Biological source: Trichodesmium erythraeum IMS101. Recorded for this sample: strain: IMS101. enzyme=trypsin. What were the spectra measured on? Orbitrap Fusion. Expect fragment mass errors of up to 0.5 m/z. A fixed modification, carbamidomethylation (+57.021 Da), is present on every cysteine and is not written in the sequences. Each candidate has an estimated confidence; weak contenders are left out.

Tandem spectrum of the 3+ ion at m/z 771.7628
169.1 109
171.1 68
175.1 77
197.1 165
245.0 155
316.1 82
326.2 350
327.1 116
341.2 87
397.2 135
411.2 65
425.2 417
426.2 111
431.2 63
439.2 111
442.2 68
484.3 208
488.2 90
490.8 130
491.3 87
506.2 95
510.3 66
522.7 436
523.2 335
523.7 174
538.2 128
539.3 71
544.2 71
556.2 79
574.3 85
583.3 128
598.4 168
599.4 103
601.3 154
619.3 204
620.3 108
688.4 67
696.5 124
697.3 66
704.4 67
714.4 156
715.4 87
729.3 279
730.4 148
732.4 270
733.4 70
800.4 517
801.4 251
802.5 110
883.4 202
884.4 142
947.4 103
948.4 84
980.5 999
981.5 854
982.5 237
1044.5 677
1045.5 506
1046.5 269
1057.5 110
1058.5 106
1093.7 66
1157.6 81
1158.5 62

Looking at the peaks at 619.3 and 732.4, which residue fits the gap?
The step is 113.1; leucine or isoleucine (L/I) has residue mass 113.1 and matches it.

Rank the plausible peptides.
  LGSTFLLPVEVIPM[Oxidation]AMNPVIR	0.99

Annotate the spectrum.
[(175.1, "y1"), (484.3, "y4"), (598.4, "y5"), (729.3, "y6"), (800.4, "y7"), (947.4, "y8"), (1044.5, "y9"), (522.7, "y9++"), (1157.6, "y10"), (171.1, "b2"), (506.2, "b5"), (619.3, "b6"), (732.4, "b7"), (1057.5, "b10"), (341.2, "b4-H2O"), (488.2, "b5-H2O"), (601.3, "b6-H2O"), (714.4, "b7-H2O"), (704.4, "a7"), (620.3, "b6 isotope"), (715.4, "b7-H2O isotope"), (730.4, "y6 isotope"), (733.4, "b7 isotope"), (801.4, "y7 isotope"), (1045.5, "y9 isotope"), (1158.5, "y10 isotope")]

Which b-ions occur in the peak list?
b2, b5, b6, b7 and b10.